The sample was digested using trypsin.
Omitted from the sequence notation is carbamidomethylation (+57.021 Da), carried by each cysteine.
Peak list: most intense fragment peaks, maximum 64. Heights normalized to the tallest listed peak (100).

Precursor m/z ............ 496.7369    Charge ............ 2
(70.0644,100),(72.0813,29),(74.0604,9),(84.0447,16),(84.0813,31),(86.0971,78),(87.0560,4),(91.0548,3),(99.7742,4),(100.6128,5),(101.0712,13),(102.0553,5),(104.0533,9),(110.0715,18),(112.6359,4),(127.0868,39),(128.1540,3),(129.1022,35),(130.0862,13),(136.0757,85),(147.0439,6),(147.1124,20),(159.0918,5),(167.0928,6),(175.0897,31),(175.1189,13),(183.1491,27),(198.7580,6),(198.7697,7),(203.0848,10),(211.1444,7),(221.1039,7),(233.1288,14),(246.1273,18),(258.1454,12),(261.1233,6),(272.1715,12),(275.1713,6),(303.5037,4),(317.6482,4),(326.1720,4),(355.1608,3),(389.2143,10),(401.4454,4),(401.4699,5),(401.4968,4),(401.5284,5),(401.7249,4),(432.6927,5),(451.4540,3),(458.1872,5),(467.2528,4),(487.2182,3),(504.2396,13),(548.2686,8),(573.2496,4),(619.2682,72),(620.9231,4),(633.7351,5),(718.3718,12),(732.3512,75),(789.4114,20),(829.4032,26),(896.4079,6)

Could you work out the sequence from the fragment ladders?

For the precursor at m/z 496.7369 in charge state 2+, the neutral mass is 991.459 Da.

y-ion series, C-terminus onward, starting at 19.018 (water plus a proton):
y1 147.1124: +128.0946 = K
y2 275.1713: +128.0589 = Q
y3 389.2143: +114.0430 = N
y4 504.2396: +115.0253 = D
y5 619.2682: +115.0286 = D
y6 732.3512: +113.0830 = L/I
y7 829.4032: +97.0520 = P
Gap from the last y ion to MH+: 163.06 = Y

It matches YPLDDNQK, which is 991.461 Da by calculation. Caveat: nothing in these steps tells L from I.

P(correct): 99%
Fragment annotation: 147.1124 (y1) | 275.1713 (y2) | 389.2143 (y3) | 504.2396 (y4) | 619.2682 (y5) | 732.3512 (y6) | 829.4032 (y7) | 261.1233 (b2) | 129.1022 (y1-H2O) | 130.0862 (y1-NH3) | 258.1454 (y2-NH3) | 487.2182 (y4-NH3) | 233.1288 (a2) | 183.1491 (int PL-CO) | 211.1444 (int PL) | 326.1720 (int PLD) | 458.1872 (int LDDN) | 70.0644 (immonium P) | 84.0447 (immonium Q-NH3) | 84.0813 (immonium K-NH3) | 86.0971 (immonium L/I) | 87.0560 (immonium N) | 101.0712 (immonium Q) | 136.0757 (immonium Y)